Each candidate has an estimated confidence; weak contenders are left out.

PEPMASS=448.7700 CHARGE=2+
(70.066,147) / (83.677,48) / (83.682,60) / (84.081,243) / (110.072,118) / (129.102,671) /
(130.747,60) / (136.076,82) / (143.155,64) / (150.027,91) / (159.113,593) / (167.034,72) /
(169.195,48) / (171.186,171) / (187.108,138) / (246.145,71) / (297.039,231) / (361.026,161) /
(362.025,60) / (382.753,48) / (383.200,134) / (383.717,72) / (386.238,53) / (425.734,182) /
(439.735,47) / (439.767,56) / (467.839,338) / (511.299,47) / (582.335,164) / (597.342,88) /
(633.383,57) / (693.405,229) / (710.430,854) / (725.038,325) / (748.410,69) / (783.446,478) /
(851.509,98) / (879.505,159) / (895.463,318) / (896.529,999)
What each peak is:
* 246.145 = y2 +NL
* 383.200 = y3 +H
* 511.299 = y4 +K
* 582.335 = y5 +A
* 710.430 = y6 +K
* 187.108 = b2 +SV
* 386.238 = b4 +KA
* 693.405 = y6-17
* 633.383 = b6-18
* 748.410 = b7-17
* 159.113 = a2
* 439.767 = precursor-18^2
* 896.529 = precursor
* 84.081 = immonium K-17
* 110.072 = immonium H
Best hit: SVKAKHNL (0.99)
Formula: C39H69N13O11 | Monoisotopic mass: 895.5240 Da | Precursor error: +1.7 ppm | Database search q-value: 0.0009 | Source protein: Serine/threonine-protein kinase PRP4 homolog (PRP4K, Q13523) | Location: 606-613 | Neutral mass: 895.525 Da

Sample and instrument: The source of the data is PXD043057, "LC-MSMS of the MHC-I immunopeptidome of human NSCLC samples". organism=Homo sapiens. Sample details: material: lung tumor tissue; clinical group: non-small cell lung carcinoma; extract: MHC class I immunoprecipitation (W6/32), eluted peptides. No protease was used to prepare these peptides. What were the spectra measured on? orbitrap.